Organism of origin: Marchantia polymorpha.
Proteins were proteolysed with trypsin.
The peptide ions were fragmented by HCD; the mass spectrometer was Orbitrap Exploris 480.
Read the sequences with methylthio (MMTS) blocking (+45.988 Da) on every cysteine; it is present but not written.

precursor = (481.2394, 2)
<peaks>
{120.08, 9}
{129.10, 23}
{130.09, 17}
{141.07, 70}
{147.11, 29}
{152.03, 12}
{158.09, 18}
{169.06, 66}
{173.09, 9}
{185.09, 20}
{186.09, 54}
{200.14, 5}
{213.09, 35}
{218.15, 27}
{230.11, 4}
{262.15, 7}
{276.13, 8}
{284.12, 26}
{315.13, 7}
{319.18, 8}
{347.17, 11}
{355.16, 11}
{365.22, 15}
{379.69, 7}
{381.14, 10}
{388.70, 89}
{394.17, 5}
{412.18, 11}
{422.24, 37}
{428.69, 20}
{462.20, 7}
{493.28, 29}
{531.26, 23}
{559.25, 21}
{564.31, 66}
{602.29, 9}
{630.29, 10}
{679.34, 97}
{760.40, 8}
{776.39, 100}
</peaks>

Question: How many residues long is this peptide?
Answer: A total of 10 residues.

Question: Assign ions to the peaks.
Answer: y(1) +K (147.11) | y(2) +A (218.15) | y(3) +F (365.22) | y(4) +G (422.24) | y(5) +A (493.28) | y(6) +A (564.31) | y(7) +D (679.34) | y(8) +P (776.39) | y(8)²⁺ (388.70) | b(2) +AN (186.09) | y(1)-H2O (129.10) | y(1)-NH3 (130.09) | y(2)-H2O (200.14) | y(8)-H2O²⁺ (379.69) | b(2)-NH3 (169.06) | b(4)-NH3 (381.14) | a(2) (158.09) | internal-PD-CO (185.09) | internal-PD (213.09) | internal-AGF (276.13) | internal-PDA (284.12) | internal-DAAG (315.13) | internal-AAGF (347.17) | internal-PDAA (355.16) | internal-PDAAG (412.18) | internal-PDAAGF (559.25) | immonium F (120.08)

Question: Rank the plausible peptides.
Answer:
#1 ANPDAAGFAK 99%

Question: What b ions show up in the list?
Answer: b2.

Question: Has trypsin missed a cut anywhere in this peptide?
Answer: No, none.

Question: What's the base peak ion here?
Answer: Assignment for m/z 776.39: y(8), i.e. the last 8 residues (PDAAGFAK), charge 1+.

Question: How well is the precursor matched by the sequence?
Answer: m/z calculated: 481.2405. Resulting error: -2.3 ppm.